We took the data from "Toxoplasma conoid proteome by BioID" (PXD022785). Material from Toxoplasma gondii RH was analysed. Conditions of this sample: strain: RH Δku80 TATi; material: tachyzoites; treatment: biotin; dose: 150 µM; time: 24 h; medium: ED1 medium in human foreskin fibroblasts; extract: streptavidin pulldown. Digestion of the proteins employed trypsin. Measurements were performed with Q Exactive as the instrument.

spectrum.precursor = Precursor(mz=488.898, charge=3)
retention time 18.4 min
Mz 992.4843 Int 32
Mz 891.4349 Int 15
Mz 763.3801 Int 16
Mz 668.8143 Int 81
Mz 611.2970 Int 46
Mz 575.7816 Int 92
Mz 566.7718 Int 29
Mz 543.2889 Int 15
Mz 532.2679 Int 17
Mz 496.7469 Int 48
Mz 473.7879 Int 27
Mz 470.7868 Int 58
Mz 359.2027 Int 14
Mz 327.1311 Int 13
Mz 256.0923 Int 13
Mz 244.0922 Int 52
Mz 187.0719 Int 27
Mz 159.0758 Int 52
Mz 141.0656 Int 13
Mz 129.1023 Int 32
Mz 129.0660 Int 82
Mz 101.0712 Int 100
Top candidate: GADASATQETEKEK
Chance of being right: 0.99
Mods: none
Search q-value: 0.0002
Neutral mass: 1463.672 Da
Peak annotations: 101.0712 = a2, 575.7816 = y10 2+, 129.0660 = b2, 668.8143 = y12 2+, 244.0922 = b3, 159.0758 = int AS, 496.7469 = y8 2+, 611.2970 = y11 2+, 992.4843 = y8, 129.1023 = y1-H2O, 566.7718 = y10-H2O 2+, 187.0719 = int AD, 532.2679 = y9 2+, 763.3801 = y6, 891.4349 = y7, 141.0656 = int AS-H2O